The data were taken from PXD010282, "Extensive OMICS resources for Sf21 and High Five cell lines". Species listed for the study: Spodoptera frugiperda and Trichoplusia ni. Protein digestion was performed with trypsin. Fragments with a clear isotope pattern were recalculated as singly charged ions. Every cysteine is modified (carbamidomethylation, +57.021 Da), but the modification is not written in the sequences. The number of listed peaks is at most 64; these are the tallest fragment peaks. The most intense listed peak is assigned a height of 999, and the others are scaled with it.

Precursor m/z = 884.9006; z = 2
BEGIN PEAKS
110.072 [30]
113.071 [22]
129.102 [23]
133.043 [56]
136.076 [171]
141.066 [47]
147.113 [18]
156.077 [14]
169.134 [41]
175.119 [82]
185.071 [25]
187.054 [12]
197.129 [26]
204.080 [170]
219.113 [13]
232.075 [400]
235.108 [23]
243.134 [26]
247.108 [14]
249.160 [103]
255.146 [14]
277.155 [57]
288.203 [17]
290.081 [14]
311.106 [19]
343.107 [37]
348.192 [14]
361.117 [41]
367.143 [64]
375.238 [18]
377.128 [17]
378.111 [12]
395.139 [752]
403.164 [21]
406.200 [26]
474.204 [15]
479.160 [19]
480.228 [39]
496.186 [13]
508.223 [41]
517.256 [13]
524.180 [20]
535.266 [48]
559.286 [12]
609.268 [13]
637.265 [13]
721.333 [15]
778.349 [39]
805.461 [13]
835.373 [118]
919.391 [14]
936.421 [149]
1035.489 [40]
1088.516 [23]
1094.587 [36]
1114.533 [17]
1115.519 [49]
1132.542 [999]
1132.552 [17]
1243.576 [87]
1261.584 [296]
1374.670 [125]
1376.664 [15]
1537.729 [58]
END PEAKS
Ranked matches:
1. CAYIEPVTGGGECSLR (confidence 99%)
Modified residues: only the fixed ones
Chemical formula: C73H117N21O26S2
Calculated monoisotopic mass: 1767.7920 Da
Mass error: -3.0 ppm
Matched intensity: 89%
Backbone bonds with an ion: 13 of 15
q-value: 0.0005
Precursor neutral mass: 1767.787 Da
Termini: one end was not made by the enzyme
Order not shown by the fragments: C1-A2, G11-E12
Peak labels: 175.119 is y1 +R; 288.203 is y2 +L; 375.238 is y3 +S; 535.266 is y4 +C; 721.333 is y6 +GE; 778.349 is y7 +G; 835.373 is y8 +G; 936.421 is y9 +T; 1035.489 is y10 +V; 1132.542 is y11 +P; 1261.584 is y12 +E; 1374.670 is y13 +I; 1537.729 is y14 +Y; 232.075 is b2 +CA; 395.139 is b3 +Y; 508.223 is b4 +I; 637.265 is b5 +E; 517.256 is y4-18; 919.391 is y9-17; 1114.533 is y11-18; 1115.519 is y11-17; 1243.576 is y12-18; 377.128 is b3-18; 133.043 is a1; 204.080 is a2; 367.143 is a3; 480.228 is a4; 609.268 is a5; 169.134 is int. PV-28; 197.129 is int. PV; 235.108 is int. AY; 243.134 is int. IE; 249.160 is int. YI-28; 277.155 is int. YI; 290.081 is int. EC; 348.192 is int. AYI; 406.200 is int. YIE; 136.076 is imm Y